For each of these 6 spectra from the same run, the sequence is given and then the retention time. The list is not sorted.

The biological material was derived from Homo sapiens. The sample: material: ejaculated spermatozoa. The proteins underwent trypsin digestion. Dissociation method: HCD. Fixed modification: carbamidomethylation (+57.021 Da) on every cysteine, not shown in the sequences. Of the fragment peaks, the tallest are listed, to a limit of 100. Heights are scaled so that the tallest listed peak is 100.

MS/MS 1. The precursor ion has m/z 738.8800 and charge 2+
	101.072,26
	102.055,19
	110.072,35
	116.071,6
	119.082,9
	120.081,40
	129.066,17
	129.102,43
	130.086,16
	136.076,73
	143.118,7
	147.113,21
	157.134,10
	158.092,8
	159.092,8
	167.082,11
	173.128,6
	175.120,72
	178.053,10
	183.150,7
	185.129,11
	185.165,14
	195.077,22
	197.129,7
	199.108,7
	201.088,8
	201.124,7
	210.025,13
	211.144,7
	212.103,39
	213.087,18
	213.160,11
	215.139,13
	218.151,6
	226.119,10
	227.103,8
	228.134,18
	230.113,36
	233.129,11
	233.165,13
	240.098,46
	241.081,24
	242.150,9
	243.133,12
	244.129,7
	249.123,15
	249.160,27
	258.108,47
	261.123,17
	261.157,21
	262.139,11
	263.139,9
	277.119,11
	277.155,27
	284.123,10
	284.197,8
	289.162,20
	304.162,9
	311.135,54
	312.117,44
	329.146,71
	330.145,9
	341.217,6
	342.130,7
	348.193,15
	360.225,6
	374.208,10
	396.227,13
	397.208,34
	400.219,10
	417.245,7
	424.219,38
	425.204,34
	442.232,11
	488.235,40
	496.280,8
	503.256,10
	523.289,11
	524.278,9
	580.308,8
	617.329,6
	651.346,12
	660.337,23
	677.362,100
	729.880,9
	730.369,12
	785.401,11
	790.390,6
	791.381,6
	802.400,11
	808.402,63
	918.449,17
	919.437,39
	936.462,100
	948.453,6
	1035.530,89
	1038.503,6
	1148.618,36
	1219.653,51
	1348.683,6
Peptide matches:
* QEALVQMPYLER 99%
Assignments: 936.462 y7, 677.362 y5, 1035.530 y8, 136.076 Y immonium, 175.120 y1, 329.146 b3, 808.402 y6, 311.135 b3-H2O, 1219.653 y10, 258.108 b2, 240.098 b2-H2O, 312.117 b3-NH3, 919.437 y7-NH3, 424.219 b4-H2O, 1148.618 y9, 230.113 a2, 425.204 b4-NH3, 277.155 int YL, 249.160 int YL-CO, 101.072 a1, 241.081 b2-NH3, 660.337 y5-NH3, 102.055 E immonium, 228.134 int VQ, 261.123 int PY, 918.449 y7-H2O, 185.165 int LV-CO, 215.139 int LE-CO, 243.133 int LE, 730.369 precursor-NH3++, 651.346 b6-H2O, 233.129 int PY-CO, 523.289 b5-H2O, 213.160 int LV, 185.129 int AL, 442.232 b4, 157.134 int AL-CO, 400.219 y3-NH3, 374.208 int PYL, 729.880 precursor-H2O++, 524.278 b5-NH3, 304.162 y2, 201.088 int EA, 284.197 int ALV, 580.308 y4, 158.092 y1-NH3, 417.245 y3, 341.217 int LVQ, 791.381 y6-NH3, 1348.683 y11, 790.390 y6-H2O
tR = 42.6 min

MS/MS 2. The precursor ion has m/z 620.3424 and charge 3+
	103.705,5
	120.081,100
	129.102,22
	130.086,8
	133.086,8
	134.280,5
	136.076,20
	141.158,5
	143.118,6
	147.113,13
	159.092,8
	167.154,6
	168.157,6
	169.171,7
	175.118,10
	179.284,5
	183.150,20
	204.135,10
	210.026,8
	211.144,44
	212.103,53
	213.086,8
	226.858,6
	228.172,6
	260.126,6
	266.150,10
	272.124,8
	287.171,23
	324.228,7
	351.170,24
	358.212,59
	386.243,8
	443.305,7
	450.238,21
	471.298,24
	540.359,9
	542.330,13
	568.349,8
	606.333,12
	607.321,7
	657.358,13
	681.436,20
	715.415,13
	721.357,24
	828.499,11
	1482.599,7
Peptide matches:
* IPIFPLFPNVDGVVM[Oxidation]GK 99%
Assignments: 120.081 F immonium, 358.212 int PIF, 212.103 int PN, 211.144 b2, 351.170 y3, 471.298 b4, 721.357 y7, 287.171 y3-CH4SO, 129.102 y1-H2O, 450.238 y4, 681.436 b6, 183.150 a2, 715.415 int PIFPLF, 147.113 y1, 657.358 y7-CH4SO, 542.330 y6-CH4SO, 606.333 y6, 828.499 b7, 204.135 y2, 540.359 a5, 568.349 b5, 272.124 int VDG, 130.086 y1-NH3, 386.243 y4-CH4SO, 443.305 a4, 324.228 b3
tR = 62.7 min

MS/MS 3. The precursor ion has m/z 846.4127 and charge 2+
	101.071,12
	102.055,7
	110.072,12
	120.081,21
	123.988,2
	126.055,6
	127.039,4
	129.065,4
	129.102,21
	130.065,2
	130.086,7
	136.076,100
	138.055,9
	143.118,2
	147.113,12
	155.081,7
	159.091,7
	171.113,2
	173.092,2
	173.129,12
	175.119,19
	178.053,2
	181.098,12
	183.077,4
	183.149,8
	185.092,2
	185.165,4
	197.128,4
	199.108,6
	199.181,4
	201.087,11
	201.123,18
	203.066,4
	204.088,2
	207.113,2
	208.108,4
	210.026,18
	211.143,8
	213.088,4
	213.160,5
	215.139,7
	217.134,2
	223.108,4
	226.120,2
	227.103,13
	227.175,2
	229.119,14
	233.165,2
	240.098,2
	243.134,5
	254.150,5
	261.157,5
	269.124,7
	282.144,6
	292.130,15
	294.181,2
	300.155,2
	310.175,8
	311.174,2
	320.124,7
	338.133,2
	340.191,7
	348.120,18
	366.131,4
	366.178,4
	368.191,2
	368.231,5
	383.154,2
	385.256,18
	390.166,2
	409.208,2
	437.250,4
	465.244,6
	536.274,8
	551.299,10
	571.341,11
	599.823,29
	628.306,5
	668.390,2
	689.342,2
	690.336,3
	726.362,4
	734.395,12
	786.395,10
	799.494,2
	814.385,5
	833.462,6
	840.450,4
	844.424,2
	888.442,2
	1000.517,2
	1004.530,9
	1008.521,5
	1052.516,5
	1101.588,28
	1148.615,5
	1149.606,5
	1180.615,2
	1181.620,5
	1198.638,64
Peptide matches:
* DSYQPPGNVYWPLR 99%
Assignments: 136.076 Y immonium, 1198.638 y10, 599.823 y10++, 1101.588 y9, 175.119 y1, 348.120 b3-H2O, 385.256 y3, 292.130 int YQ, 734.395 y5, 101.071 Q immonium, 571.341 y4, 551.299 y9++, 1004.530 y8, 211.143 int PL, 183.149 int PL-CO, 269.124 int PGN, 159.091 W immonium, 155.081 int PG, 465.244 int PPGNV, 833.462 y6, 368.231 y3-NH3, 1181.620 y10-NH3, 628.306 int PPGNVY, 366.131 b3, 366.178 int PPGN, 203.066 b2, 368.191 int PGNV, 338.133 a3, 226.120 int QP
tR = 47.7 min

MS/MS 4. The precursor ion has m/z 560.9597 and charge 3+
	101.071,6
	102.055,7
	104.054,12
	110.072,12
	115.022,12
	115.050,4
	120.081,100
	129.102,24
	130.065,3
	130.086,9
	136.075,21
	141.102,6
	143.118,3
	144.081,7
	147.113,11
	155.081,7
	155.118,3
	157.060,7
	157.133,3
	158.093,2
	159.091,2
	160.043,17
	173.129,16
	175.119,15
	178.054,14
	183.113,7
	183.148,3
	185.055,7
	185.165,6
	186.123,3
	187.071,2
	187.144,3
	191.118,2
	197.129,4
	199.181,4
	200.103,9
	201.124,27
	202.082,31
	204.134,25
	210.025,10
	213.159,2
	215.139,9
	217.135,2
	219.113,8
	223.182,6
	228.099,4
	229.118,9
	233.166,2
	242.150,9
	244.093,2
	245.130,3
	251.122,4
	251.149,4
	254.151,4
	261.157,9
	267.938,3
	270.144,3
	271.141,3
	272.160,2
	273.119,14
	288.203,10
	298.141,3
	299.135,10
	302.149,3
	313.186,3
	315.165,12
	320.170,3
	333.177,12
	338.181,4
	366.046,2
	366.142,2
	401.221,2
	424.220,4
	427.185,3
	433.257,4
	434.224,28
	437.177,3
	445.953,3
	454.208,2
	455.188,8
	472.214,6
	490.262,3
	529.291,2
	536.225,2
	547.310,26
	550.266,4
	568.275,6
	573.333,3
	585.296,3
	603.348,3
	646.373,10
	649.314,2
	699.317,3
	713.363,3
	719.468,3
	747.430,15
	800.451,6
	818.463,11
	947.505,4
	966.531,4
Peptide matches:
* SNAAGALMFATVITEGK 99%
Assignments: 120.081 F immonium, 202.082 b2, 434.224 y4, 201.124 int TV, 547.310 y5, 204.134 y2, 129.102 y1-H2O, 173.129 int TV-CO, 747.430 y7, 273.119 b3, 315.165 y3-H2O, 104.054 M immonium, 333.177 y3, 147.113 y1, 818.463 y8, 646.373 y6, 215.139 int IT, 242.150 int GAL, 130.086 y1-NH3, 200.103 int AAG, 455.188 b6-NH3, 219.113 int FA, 102.055 E immonium, 183.113 int TV-H2O, 185.055 b2-NH3, 185.165 int VI-CO, 568.275 b7-NH3, 800.451 y8-H2O, 472.214 b6, 197.129 int IT-H2O, 254.151 int ATV-H2O, 187.144 int IT-CO, 271.141 int AAGA, 699.317 b8-NH3, 313.186 int AGAL, 186.123 y2-H2O, 245.130 int LM, 585.296 b7, 191.118 int FA-CO, 272.160 int ATV, 454.208 b6-H2O, 401.221 y8-NH3++, 217.135 int LM-CO, 529.291 y5-H2O, 213.159 int VI, 187.071 int EG
tR = 51.9 min

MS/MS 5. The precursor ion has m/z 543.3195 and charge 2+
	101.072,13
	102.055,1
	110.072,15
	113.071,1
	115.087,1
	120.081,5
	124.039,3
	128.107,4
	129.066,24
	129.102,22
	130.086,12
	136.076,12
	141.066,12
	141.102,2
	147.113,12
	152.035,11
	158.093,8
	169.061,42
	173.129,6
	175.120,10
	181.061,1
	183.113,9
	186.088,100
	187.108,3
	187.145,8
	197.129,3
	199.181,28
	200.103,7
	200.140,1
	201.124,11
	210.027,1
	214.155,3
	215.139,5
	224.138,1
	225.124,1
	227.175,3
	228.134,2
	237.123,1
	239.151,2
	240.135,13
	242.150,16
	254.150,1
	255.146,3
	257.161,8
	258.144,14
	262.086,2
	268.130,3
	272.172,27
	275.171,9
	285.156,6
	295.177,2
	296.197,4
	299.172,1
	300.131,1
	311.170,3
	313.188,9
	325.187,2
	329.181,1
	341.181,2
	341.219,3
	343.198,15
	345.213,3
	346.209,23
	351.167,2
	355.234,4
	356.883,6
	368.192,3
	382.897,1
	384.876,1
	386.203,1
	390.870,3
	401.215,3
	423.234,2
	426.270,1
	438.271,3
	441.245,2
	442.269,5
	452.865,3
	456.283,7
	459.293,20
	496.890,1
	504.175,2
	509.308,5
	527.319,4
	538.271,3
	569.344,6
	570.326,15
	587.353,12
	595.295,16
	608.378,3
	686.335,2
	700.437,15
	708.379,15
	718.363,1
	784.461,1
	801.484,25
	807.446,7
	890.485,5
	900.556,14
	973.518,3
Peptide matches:
* GQVTIQLAQK 99%
Assignments: 186.088 b2, 169.061 b2-NH3, 801.484 y7, 346.209 y3, 129.102 y1-H2O, 459.293 y4, 242.150 int IQ, 700.437 y6, 343.198 int TIQ, 570.326 y5-NH3, 258.144 y2-NH3, 900.556 y8, 101.072 Q immonium, 147.113 y1, 587.353 y5, 130.086 y1-NH3, 201.124 int VT, 275.171 y2, 313.188 int QLA, 183.113 int VT-H2O, 257.161 a3, 158.093 a2, 187.145 int TI-CO, 200.103 int AQ, 456.283 int TIQL, 285.156 b3, 173.129 int VT-CO, 442.269 y4-NH3, 215.139 int TI, 355.234 int IQL, 368.192 b4-H2O, 197.129 int TI-H2O, 268.130 b3-NH3, 214.155 int IQ-CO, 441.245 int QLAQ, 325.187 int TIQ-H2O, 228.134 int QV, 386.203 b4, 784.461 y7-NH3, 426.270 int IQLA, 200.140 int QV-CO, 329.181 y3-NH3
tR = 24.7 min

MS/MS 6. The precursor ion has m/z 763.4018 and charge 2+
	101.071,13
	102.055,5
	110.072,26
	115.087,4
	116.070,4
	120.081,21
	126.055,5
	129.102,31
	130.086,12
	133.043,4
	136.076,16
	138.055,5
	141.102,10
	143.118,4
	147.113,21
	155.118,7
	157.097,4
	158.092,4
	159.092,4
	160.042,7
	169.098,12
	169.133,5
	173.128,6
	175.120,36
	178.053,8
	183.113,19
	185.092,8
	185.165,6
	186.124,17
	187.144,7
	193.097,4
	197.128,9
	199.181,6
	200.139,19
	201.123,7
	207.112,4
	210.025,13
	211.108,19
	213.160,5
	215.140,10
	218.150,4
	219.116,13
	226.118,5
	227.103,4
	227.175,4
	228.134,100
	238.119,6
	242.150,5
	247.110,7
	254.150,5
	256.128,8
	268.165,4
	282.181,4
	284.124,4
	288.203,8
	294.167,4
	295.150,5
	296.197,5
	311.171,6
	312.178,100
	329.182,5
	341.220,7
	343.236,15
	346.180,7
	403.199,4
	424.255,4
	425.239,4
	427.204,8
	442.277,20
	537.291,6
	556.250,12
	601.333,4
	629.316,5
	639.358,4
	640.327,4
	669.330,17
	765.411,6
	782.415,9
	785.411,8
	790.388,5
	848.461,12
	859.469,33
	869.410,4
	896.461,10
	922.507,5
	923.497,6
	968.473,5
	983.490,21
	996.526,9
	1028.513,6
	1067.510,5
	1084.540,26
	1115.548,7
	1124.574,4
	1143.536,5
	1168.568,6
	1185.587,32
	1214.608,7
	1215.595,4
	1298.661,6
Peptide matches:
* LNITTSNLIEDHR 99%
Assignments: 228.134 b2, 312.178 y2, 175.120 y1, 1185.587 y10, 1084.540 y9, 110.072 H immonium, 983.490 y8, 211.108 b2-NH3, 200.139 a2, 669.330 y5, 556.250 y4, 215.140 int IT, 896.461 y7, 197.128 int IT-H2O, 782.415 y6, 427.204 y3, 341.220 b3, 187.144 int IT-CO, 1298.661 y11, 1168.568 y10-NH3, 311.171 int NIT-H2O, 199.181 int LI-CO, 1067.510 y9-NH3, 329.182 int NIT, 295.150 y2-NH3, 102.055 E immonium, 425.239 b4-NH3, 294.167 y2-H2O, 158.092 y1-NH3, 227.175 int LI, 424.255 b4-H2O
tR = 32.2 min